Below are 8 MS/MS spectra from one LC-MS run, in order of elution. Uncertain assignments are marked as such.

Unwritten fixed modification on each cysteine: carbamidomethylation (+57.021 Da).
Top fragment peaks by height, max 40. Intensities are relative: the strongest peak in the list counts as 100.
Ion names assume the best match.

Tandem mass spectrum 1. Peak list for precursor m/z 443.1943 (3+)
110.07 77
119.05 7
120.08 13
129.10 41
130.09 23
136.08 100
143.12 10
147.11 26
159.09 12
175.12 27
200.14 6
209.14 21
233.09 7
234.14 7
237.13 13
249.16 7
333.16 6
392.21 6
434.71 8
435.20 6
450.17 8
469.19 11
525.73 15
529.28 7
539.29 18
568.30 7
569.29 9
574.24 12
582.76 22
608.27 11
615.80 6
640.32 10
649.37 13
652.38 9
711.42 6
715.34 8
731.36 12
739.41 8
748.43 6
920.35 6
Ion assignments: y1 +R 175.12, y3 +CD 450.17, y7(2+) 469.19, y8(2+) +I 525.73, y9(2+) +N 582.76, y7-NH3 920.35, y9-NH3(2+) 574.24, imm(Y) 136.08
Candidate: YNISREDCDR 99%
Explained intensity: 32%
Bond coverage: 5 of 9
Source protein: 3-ketoacyl-CoA thiolase, mitochondrial (Acaa2, Q8BWT1)
Neutral mass: 1326.561 Da

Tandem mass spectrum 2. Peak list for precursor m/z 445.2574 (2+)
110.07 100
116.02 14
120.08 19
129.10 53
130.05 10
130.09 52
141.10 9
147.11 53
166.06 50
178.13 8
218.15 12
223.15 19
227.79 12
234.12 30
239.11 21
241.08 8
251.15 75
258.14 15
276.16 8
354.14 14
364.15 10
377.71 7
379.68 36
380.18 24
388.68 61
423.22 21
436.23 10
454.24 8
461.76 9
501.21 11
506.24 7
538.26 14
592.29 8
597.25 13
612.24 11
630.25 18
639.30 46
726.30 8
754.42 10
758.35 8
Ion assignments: nothing assigned
Candidate: unassigned
Neutral mass: 888.500 Da

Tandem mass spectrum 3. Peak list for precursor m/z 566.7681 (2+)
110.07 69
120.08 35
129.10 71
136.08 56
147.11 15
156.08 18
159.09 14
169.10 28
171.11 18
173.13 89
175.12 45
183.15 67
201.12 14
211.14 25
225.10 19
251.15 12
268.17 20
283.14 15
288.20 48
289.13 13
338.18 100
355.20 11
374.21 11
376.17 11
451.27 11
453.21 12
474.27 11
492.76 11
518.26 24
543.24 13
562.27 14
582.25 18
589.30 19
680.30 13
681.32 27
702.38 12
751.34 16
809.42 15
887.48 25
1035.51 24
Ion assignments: nothing assigned
Candidate: not identified
Neutral mass: 1131.522 Da
Some peaks fit a peptide that may have been co-isolated: SLPIYSPEKVEDYR/3 at m/z 565.96, with y1 175.12, b2 201.12, y2 338.18, y3 453.21, y4 582.25, y5 681.32, y6 809.42, y8 1035.51

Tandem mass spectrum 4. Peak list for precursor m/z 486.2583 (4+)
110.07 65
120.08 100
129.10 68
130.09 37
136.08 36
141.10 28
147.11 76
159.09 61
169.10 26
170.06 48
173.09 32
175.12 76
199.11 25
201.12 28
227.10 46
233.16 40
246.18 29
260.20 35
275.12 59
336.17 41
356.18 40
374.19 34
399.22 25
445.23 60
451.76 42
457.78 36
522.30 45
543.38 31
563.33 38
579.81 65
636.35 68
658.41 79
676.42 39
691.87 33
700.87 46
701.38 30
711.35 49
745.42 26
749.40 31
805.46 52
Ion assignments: y1 +R 175.12, y7(2+) 457.78, y8(2+) +E 522.30, y9(2+) +D 579.81, y10(2+) +L 636.35, y11(2+) +E 700.87, y12(2+) +P 749.40, b2 +HH 275.12, b3 +V 374.19, b4 +A 445.23, b6(2+) +PE 336.17, y11-H2O(2+) 691.87, b3-H2O 356.18, imm(H) 110.07
Candidate: HHVAPELDELRLELDR 99%
Explained intensity: 38%
Bond coverage: 9 of 15
Source protein: RILP-like protein 1 (Rilpl1, Q9JJC6)
Neutral mass: 1941.004 Da

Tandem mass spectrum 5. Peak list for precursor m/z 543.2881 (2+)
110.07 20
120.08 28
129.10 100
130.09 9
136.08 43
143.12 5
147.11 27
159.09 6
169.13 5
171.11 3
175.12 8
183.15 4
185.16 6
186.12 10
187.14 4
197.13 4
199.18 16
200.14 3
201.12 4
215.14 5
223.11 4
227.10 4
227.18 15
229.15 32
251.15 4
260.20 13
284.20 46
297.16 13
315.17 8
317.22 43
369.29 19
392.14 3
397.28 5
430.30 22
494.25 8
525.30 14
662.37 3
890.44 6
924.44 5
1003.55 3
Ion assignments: nothing assigned
Candidate: not identified
Neutral mass: 1084.562 Da

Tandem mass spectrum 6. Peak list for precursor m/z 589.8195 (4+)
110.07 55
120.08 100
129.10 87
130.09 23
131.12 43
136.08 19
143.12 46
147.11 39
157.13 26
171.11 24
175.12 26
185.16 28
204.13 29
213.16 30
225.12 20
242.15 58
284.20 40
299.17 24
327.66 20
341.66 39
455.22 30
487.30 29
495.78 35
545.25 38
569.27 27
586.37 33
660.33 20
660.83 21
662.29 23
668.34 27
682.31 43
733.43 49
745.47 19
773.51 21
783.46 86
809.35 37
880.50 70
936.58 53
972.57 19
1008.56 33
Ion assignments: y1 +K 147.11, y5 668.34, b11(2+) 586.37, y1-H2O 129.10, y1-NH3 130.09, b4-NH3(2+) 204.13, imm(H) 110.07, imm(F) 120.08
Candidate: VKVPLPHSILSESSDVCLFTK 60%
Neutral mass: 2355.249 Da

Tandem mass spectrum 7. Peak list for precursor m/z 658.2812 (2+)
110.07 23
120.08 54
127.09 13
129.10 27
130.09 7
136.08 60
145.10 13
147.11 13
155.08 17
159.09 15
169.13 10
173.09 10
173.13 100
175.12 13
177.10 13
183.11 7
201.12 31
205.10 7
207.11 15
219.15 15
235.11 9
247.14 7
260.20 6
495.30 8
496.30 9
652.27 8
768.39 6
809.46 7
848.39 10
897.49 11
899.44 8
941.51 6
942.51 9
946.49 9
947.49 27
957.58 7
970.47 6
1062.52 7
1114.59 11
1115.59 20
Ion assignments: nothing assigned
Candidate: no peptide assigned
Neutral mass: 1314.548 Da

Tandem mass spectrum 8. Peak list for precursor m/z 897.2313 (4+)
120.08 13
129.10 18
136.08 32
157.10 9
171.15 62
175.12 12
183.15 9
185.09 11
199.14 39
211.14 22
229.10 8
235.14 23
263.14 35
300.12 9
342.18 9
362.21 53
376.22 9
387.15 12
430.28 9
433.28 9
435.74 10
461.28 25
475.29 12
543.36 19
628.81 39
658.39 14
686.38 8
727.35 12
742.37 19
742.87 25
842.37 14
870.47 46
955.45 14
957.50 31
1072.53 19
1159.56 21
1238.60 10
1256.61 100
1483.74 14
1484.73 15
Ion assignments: y1 +R 175.12, y4 +AAL 430.28, y5 +L 543.36, y6 +D 658.39, y8 +PD 870.47, y8(2+) 435.74, y9 +S 957.50, y10 +D 1072.53, y11 +S 1159.56, y12 +P 1256.61, y12(2+) 628.81, b2 +VV 199.14, b3 +Y 362.21, b4 +V 461.28, y12-H2O 1238.60, a2 171.15, a4 433.28, GV-CO internal 129.10, GV internal 157.10, LP-CO internal 183.15, PS internal 185.09, LP internal 211.14, VY-CO internal 235.14, VY internal 263.14, PSD internal 300.12, YVL internal 376.22, PSDS internal 387.15, VYVL internal 475.29, imm(Y) 136.08
Candidate: VVYVLPMLTIKEDKGTGVVTSVPSDSPDDLAALR 90%
Explained intensity: 83%
Bond coverage: 12 of 33
Source protein: Leucine--tRNA ligase, cytoplasmic (Lars1, Q8BMJ2)
Neutral mass: 3584.896 Da

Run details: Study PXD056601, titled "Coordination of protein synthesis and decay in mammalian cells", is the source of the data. Sample origin: Mus musculus. The enzyme used for digestion was trypsin. Setup: Orbitrap Exploris 480, HCD.